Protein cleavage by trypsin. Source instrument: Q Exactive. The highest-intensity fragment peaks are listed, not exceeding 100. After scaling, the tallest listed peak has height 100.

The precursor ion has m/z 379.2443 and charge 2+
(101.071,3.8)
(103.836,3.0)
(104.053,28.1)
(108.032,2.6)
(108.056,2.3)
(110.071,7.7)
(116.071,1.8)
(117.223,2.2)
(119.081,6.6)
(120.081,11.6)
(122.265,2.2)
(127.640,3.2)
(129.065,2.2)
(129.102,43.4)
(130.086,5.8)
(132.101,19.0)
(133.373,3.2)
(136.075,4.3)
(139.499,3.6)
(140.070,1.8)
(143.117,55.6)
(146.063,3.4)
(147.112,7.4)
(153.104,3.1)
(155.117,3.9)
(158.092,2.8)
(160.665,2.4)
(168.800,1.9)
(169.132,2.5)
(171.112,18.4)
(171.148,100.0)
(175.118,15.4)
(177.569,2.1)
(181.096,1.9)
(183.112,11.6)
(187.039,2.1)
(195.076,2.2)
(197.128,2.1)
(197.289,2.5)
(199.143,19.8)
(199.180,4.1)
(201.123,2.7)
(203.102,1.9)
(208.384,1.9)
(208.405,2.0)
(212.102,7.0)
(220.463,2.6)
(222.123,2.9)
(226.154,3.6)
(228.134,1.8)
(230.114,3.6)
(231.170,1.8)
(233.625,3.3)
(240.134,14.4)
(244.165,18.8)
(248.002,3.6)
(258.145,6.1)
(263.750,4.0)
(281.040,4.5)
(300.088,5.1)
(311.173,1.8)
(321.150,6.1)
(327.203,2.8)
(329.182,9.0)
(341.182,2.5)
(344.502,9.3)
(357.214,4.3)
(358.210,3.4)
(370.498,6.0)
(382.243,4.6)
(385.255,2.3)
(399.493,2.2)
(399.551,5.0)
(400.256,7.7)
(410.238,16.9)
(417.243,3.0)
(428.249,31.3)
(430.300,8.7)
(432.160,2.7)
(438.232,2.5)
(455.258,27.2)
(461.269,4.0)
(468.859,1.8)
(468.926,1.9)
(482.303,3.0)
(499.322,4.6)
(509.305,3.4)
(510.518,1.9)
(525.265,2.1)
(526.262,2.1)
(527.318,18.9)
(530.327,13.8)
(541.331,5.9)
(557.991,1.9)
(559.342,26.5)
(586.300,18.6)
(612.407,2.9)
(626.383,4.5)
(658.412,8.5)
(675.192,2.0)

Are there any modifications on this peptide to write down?
No, there is none to report.

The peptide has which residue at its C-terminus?
That is leucine or isoleucine (L/I).

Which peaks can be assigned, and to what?
mz,ion
132.10,y1+
231.17,y2+
430.30,y4+
559.34,y5+
658.41,y6+
199.14,b2+
527.32,b5+
626.38,b6+
541.33,y5-H2O+
509.31,b5-H2O+
171.15,a2+
499.32,a5+
329.18,int(EKA)
357.21,int(VEK)
428.25,int(VEKA)

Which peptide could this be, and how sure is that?
VVEKAVL
Estimated confidence: probable, 95%

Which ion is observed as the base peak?
The peak at m/z 171.148 belongs to a2+, i.e. the first 2 residues (VV), charge 1+, minus CO.

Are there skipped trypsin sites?
Count: 1. Location: after K4.

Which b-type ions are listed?
b2, b5 and b6.